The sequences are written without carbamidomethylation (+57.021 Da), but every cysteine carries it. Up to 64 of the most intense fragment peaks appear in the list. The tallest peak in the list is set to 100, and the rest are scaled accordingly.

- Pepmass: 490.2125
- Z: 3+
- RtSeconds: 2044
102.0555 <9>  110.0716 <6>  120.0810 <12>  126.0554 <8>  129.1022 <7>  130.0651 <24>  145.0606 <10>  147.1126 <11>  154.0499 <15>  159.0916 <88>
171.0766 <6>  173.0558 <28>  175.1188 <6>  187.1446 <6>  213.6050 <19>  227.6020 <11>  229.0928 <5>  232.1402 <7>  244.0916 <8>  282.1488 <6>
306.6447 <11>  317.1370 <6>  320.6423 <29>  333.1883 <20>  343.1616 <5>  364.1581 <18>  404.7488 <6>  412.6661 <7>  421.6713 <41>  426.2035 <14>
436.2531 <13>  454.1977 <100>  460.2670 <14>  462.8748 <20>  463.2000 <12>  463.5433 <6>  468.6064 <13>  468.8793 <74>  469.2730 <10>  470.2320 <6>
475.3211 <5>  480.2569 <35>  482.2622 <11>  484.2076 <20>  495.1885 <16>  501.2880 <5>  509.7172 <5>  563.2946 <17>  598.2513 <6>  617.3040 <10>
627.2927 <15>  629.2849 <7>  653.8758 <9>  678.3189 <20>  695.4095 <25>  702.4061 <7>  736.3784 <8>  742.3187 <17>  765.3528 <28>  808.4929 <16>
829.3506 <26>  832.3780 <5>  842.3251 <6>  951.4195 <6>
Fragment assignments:
110.0716  imm H
120.0810  imm F
159.0916  imm W
175.1188  y1
227.6020  b3^2+
232.1402  y2
317.1370  b2
320.6423  b4^2+
333.1883  y3
364.1581  b5^2+
412.6661  b6-H2O^2+
421.6713  b6^2+
426.2035  a3
454.1977  b3
468.8793  p-CH4SO^3+
480.2569  y4
484.2076  p-H2O^3+
495.1885  b7^2+
563.2946  y5-CH4SO
627.2927  y5
678.3189  y6-CH4SO
742.3187  y6
765.3528  y7-CH4SO
829.3506  y7
Peptide: RCHWSDM[Oxidation]FTGR
Estimated confidence: 0.99
Other contenders: none close
Modifications: oxidation on M7
Chemical formula: C61H89N21O18S2
Protein match: Ran GTPase-activating protein 1 (RANGAP1, P46060)
Precursor neutral mass: 1467.616 Da
Stretches of unproven order: R1-C2

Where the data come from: organism=Homo sapiens. Conditions of this sample: strain: U2OS; treatment: hydroxyurea; time: 2 h; extract: His10-SUMO-2 conjugate purification (denaturing). The digest was prepared with trypsin. Fragmentation used: HCD.